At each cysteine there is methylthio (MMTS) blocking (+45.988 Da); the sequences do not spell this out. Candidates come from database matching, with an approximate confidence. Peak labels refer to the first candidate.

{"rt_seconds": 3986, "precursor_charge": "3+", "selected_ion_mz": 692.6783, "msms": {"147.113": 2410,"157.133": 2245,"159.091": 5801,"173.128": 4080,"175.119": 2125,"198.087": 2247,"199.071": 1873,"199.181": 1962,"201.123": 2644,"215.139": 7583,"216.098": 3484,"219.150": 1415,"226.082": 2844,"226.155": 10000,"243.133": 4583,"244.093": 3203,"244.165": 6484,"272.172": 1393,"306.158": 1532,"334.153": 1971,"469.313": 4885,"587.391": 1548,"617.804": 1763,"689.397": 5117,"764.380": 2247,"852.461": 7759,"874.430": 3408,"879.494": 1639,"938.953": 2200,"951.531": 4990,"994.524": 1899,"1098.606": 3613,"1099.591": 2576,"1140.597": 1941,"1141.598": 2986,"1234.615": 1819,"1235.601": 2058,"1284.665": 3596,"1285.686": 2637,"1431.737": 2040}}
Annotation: y1 (147.113), y2 (244.165), y4 (469.313), y6 (689.397), y7 (852.461), y8 (951.531), y9 (1098.606), y10 (1284.665), y11 (1431.737), b2 (244.093), y2-18 (226.155), b2-18 (226.082), a2 (216.098), int. SL-28 (173.128), int. SL (201.123), int. FW-28 (306.158), int. FW (334.153), immonium W (159.091)
ID: NENSSLFWFVYGYPKPK
Estimated probability: 99%
Mods: none
Formula: C101H138N22O26
Matched intensity: 59%
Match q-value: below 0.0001
From protein: LOW QUALITY PROTEIN: obscurin-like (LOC103507575, A0A3Q0IPJ2)
Species: Diaphorina citri
Precursor neutral mass: 2075.013 Da

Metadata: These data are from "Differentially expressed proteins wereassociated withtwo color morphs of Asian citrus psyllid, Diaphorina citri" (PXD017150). Taxon: Diaphorina citri. Enzyme: trypsin. The instrument in this experiment was Q Exactive.